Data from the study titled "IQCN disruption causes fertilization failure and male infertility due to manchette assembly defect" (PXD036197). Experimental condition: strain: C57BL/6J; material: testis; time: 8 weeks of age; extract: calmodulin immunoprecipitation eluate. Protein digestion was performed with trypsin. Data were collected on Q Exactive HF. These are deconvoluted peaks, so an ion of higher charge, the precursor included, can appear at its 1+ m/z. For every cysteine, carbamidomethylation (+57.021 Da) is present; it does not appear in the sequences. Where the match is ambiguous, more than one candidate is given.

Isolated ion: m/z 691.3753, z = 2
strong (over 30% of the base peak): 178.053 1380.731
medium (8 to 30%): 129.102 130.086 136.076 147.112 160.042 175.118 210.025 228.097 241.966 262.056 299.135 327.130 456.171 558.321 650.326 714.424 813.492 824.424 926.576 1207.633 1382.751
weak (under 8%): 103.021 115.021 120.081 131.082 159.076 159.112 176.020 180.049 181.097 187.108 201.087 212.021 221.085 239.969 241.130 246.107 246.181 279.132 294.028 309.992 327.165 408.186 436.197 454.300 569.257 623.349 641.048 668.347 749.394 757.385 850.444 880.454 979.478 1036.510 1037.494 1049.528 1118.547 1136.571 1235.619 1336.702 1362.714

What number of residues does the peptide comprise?
14 residues.

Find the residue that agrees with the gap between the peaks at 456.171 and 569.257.
Peak-to-peak difference 113.086; matches leucine or isoleucine (L/I), residue mass 113.084.

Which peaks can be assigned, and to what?
y1-H2O = 129.10 | y1-NH3 = 130.09 | y1 = 147.11 | a3 = 228.10 | y2 = 246.18 | a4 = 299.14 | b4 = 327.13 | b5 = 456.17 | y6 = 558.32 | b6 = 569.26 | y7 = 714.42 | y8 = 813.49 | b8 = 824.42 | y9 = 926.58 | b11 = 1049.53 | b12-H2O = 1118.55 | b12 = 1136.57

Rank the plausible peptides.
(-17.03)-QSGAELVRPGASVK
Confidence: 0.99

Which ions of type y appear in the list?
y1, y2, y6, y7, y8 and y9.

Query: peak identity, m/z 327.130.
The signal at m/z 327.130 corresponds to b4, namely the first 4 residues (QSGA), charge 1+.

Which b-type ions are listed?
b4, b5, b6, b8, b11 and b12.

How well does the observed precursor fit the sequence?
We calculate m/z 691.3753, so the error is -0.1 ppm.